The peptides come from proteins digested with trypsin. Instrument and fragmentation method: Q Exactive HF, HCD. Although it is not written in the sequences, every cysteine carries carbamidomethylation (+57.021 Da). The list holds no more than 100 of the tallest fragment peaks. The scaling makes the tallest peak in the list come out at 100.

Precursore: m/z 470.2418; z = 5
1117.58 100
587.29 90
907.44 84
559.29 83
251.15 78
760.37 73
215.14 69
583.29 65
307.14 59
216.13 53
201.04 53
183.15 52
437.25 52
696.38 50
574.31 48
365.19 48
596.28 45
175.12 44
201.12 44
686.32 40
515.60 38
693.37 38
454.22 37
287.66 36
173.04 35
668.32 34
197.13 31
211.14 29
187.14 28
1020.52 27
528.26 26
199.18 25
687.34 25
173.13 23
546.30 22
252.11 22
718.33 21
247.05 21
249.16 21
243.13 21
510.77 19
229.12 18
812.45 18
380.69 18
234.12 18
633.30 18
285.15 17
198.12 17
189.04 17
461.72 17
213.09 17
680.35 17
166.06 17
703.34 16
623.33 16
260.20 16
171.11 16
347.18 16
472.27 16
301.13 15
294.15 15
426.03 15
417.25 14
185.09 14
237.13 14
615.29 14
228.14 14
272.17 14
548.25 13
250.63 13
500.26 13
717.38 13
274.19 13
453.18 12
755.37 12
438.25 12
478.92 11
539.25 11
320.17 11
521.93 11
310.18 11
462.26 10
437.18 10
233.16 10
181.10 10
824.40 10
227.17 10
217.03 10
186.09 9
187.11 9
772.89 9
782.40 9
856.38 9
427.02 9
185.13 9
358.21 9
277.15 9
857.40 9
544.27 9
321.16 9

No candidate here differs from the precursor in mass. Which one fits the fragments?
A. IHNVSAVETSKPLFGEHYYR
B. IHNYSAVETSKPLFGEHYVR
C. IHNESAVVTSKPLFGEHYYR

Choice B (IHNYSAVETSKPLFGEHYVR). A count of matched b and y ions gives 3 for A, 21 for B and 3 for C.

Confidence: 99%
Fragment matches:
175.12 y(1)
251.15 b(2)
274.19 y(2)
287.66 y(4) 2+
347.18 b(3)-H2O
358.21 internal-PLF
365.19 b(3)
380.69 y(6) 2+
437.25 y(3)
454.22 y(7) 2+
500.26 a(4)
510.77 y(8) 2+
528.26 b(4)
544.27 internal-PLFGE
559.29 y(9) 2+
574.31 y(4)
587.29 a(5)
615.29 b(5)
623.33 y(10) 2+
668.32 b(6)-H2O
686.32 b(6)
703.34 y(5)
717.38 y(12) 2+
760.37 y(6)
772.89 y(13)-H2O 2+
907.44 y(7)
1020.52 y(8)
1117.58 y(9)